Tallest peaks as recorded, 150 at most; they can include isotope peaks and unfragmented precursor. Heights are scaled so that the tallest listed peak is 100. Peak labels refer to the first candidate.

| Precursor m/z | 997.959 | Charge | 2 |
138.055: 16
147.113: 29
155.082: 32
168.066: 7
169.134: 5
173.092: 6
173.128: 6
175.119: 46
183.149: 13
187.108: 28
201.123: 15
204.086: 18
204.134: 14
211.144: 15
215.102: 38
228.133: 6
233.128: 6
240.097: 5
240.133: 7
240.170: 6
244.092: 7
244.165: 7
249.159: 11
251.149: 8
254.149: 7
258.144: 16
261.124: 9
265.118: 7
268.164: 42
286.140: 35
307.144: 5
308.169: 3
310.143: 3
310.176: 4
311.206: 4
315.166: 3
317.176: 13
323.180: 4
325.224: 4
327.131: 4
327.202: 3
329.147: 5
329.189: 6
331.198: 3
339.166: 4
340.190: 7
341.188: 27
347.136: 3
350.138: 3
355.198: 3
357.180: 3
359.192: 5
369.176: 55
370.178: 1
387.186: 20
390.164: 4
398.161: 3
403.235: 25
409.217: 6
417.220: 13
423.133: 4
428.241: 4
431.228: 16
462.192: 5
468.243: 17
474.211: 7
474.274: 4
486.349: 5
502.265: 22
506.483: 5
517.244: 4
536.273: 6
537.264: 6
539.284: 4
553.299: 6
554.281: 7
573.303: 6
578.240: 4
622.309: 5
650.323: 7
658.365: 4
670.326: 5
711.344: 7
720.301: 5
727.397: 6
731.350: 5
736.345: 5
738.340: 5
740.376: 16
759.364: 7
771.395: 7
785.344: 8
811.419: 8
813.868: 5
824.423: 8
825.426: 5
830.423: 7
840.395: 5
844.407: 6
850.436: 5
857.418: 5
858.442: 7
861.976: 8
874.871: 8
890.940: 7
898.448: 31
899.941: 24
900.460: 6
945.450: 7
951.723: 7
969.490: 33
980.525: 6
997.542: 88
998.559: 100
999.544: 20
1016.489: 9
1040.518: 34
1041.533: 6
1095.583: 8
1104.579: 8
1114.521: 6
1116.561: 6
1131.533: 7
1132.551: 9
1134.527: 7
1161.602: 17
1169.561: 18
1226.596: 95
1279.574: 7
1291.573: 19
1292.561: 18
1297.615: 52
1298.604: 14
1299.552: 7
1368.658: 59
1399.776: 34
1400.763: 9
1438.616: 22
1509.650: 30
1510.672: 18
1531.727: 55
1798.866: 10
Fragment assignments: y1 +K at 147.11, y2 +G at 204.13, y3 +H at 341.19, y7 at 771.40, y8 +S at 858.44, y9 +S at 945.45, y10 +A at 1016.49, y11 +D at 1131.53, y12 +C[Carbamidomethyl] at 1291.57, y13 +F at 1438.62, y14 +A at 1509.65, b2 +DV at 215.10, b3 +A at 286.14, b4 +T at 387.19, y3-H2O at 323.18, y11-NH3 at 1114.52, b4-H2O at 369.18, b5-H2O at 468.24, b6-H2O at 539.28, a2 at 187.11, a3 at 258.14, a4 at 359.19, int. IHG at 308.17, int. FC[Carbamidomethyl]D at 423.13, b4-H2O iso1 at 370.18
Suggested sequence: DVATVAFC[Carbamidomethyl]DASSTSEIHGK (confident, 99%)
Theoretical neutral mass: 1993.9051 Da
Explained intensity: 21%
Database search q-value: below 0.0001
From protein: C-terminal-binding protein 2 (A0A3Q0KVC6)
Position in protein: 34-52
Taxon: Schistosoma mansoni
Precursor neutral mass: 1993.903 Da
Residues whose order the peaks leave open: D1-V2, T13-I16

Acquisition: The specimen is from Schistosoma mansoni. Sample details: material: male head; time: adult, 45 days after mouse infection; sex: male. The proteins were cleaved with trypsin.